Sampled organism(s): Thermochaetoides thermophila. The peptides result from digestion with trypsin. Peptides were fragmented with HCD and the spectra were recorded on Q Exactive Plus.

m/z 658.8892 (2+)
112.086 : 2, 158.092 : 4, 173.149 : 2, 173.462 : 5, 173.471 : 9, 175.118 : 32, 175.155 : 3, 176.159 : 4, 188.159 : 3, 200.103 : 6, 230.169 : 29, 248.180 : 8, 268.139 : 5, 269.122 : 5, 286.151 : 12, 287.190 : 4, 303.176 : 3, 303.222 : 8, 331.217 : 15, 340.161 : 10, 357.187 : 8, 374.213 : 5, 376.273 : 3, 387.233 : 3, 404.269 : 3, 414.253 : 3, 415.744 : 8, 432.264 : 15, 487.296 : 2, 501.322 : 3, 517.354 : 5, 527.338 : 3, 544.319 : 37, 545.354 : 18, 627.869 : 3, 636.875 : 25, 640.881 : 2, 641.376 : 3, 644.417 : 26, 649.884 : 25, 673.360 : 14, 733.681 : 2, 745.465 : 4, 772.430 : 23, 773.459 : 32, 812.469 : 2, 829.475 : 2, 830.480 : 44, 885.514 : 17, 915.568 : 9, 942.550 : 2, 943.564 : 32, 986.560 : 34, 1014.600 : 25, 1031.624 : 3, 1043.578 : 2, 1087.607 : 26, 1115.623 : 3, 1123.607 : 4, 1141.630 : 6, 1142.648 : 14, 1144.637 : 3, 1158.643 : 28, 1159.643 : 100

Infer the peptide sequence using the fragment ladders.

Precursor m/z 658.8892 at 2+ works out to 1315.764 Da neutral mass.

y ions, from the C-terminus, starting at water plus a proton (19.018):
y1 175.118: +156.100 = R
y2 303.176: +128.058 = Q
y3 374.213: +71.037 = A
y4 487.296: +113.083 = L/I
y5 544.319: +57.023 = G
y6 673.360: +129.041 = E
y7 772.430: +99.070 = V
y8 885.514: +113.084 = L/I
y9 986.560: +101.046 = T
Whole peptide (MH+) minus the last y ion: 330.21 = T with the terminal +229.16

Here is the b series, read from the N-terminus and starting from a proton (1.007):
b1 331.217: +330.210 = T with the terminal +229.16
b2 432.264: +101.047 = T
b4 644.417: +212.153 = a gap that could be L/I + V
b5 773.459: +129.042 = E
b6 830.480: +57.021 = G
b7 943.564: +113.084 = L/I
b8 1014.600: +71.036 = A
b9 1142.648: +128.048 = Q
Subtract the last b ion from the whole peptide (MH+, less water): 156.11 = R

Peptide: (+229.16)-TTIVEGLAQR | calculated mass: 1315.766 Da. The mass differences alone cannot distinguish L from I.

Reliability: secure
Ion assignments:
y1 175.118
y2 303.176
y3 374.213
y4 487.296
y5 544.319
y6 673.360
y7 772.430
y8 885.514
y9 986.560
b1 331.217
b2 432.264
b4 644.417
b5 773.459
b6 830.480
b7 943.564
b8 1014.600
b9 1142.648
y1-NH3 158.092
y2-NH3 286.151
y3-NH3 357.187
b2-H2O 414.253
b3-H2O 527.338
b6-H2O 812.469
a1 303.222
a2 404.269
a3 517.354
a5 745.465
a7 915.568
precursor-H2O++ 649.884
internal-AQ 200.103
imm(R-NH3) 112.086
tag ion 230.169